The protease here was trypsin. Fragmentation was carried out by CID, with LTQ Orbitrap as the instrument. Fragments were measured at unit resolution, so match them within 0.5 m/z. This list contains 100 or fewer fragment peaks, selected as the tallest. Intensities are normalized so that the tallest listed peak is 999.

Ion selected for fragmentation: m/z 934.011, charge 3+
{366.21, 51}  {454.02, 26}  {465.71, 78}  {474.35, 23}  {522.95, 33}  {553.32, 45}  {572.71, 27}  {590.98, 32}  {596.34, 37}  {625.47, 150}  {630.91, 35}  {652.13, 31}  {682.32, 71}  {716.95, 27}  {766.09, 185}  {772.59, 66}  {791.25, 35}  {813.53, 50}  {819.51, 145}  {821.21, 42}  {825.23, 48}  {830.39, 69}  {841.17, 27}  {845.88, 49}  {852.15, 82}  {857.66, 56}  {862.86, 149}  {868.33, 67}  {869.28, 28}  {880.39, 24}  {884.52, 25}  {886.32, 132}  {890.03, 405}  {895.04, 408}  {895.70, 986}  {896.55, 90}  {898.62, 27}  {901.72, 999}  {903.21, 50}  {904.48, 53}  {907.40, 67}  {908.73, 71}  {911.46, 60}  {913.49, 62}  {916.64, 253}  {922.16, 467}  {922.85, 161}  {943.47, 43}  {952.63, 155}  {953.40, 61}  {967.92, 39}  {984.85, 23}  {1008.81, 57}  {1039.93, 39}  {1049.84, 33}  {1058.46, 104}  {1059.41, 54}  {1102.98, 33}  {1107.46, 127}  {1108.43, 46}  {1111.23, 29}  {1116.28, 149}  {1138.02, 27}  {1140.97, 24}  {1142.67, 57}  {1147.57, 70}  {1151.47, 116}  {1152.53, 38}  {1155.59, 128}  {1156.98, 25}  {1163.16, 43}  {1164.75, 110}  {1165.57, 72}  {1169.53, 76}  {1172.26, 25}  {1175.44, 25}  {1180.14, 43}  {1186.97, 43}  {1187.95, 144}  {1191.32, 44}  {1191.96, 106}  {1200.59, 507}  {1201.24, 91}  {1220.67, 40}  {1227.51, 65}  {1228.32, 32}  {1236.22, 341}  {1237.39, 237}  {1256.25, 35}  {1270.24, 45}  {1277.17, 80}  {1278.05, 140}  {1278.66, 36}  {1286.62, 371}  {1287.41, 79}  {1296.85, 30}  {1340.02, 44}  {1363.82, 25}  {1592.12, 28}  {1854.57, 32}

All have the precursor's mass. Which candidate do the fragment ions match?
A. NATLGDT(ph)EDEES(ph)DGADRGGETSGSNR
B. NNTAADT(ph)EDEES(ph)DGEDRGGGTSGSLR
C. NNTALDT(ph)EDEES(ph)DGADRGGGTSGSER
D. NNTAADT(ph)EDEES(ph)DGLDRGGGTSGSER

B
The b and y ion matches total 5 for A, 17 for B, 3 for C and 15 for D.

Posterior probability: 95%
Fragment matches:
* 682.32 = y14²⁺
* 716.95 = y15-H3PO4²⁺
* 766.09 = y15²⁺
* 830.39 = y16²⁺
* 845.88 = y17-H3PO4²⁺
* 852.15 = y24-H2O³⁺
* 886.32 = y17-NH3²⁺ or y17-H2O²⁺
* 895.04 = y17²⁺
* 901.72 = precursor-H3PO4³⁺
* 952.63 = y18²⁺
* 967.92 = y19-H3PO4²⁺
* 984.85 = b18-H3PO4²⁺
* 1058.46 = y20-H3PO4²⁺
* 1107.46 = y20²⁺
* 1116.28 = y21-H3PO4²⁺
* 1151.47 = y22-H3PO4²⁺
* 1164.75 = b23-H3PO4²⁺ or y21²⁺
* 1186.97 = y23-H3PO4²⁺
* 1200.59 = y22²⁺
* 1236.22 = y23²⁺
* 1286.62 = y24²⁺
* 1363.82 = y14